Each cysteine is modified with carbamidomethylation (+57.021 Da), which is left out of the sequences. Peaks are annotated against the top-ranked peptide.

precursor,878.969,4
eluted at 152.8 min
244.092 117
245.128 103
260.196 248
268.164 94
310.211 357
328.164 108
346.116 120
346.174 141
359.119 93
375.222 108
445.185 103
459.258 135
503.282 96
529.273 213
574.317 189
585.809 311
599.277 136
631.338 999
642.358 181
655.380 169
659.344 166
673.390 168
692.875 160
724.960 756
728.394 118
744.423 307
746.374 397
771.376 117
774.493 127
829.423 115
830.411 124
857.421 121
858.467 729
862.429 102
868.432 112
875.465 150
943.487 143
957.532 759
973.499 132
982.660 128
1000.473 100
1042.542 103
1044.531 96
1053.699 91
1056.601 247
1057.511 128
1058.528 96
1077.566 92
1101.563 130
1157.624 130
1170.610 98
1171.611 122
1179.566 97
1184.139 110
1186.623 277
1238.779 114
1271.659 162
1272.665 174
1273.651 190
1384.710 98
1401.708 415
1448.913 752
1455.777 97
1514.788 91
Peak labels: 260.196 (y2 +LK), 375.222 (y3 +D), 503.282 (y4 +Q), 574.317 (y5 +A), 631.338 (y6 +G), 744.423 (y7 +I), 858.467 (y8 +N), 957.532 (y9 +V), 1056.601 (y10 +V), 1401.708 (y13 +GCQ), 1514.788 (y14 +I), 459.258 (b4), 673.390 (b6 +TI), 1044.531 (b9 +QEN), 1157.624 (b10 +L), 1271.659 (b11 +N), 1455.777 (b13 +LA), 655.380 (b6-H2O), 1171.611 (parent+++), 244.092 (internal EN), 245.128 (internal PF), 328.164 (internal TPF-H2O), 346.116 (internal GCQ), 346.174 (internal TPF), 445.185 (internal GCQV), 1272.665 (b11 13C)
Matches: {"LTPFTIQENLNLALNSASAIGCQVVNIGAQDLK": 0.99}
Elemental formula: C153H254N42O50S; Share of listed intensity explained: 47%; From protein: Plastin-3 (LOC115568982, A0A671WPF7); Residues: 166-198; Taxon: Sparus aurata; Precursor neutral mass: 3511.847 Da; Residues whose order the peaks leave open: L1-F4, T5-I6, Q7-N9, L12-A13, L14-A19, G21-Q23, L32-K33

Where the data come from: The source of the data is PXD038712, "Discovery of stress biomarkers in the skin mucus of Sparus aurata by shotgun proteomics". Species sampled: Sparus aurata. Sample details: material: skin mucus; treatment: hypoxia. Protease: trypsin. MS/MS acquired on Q Exactive.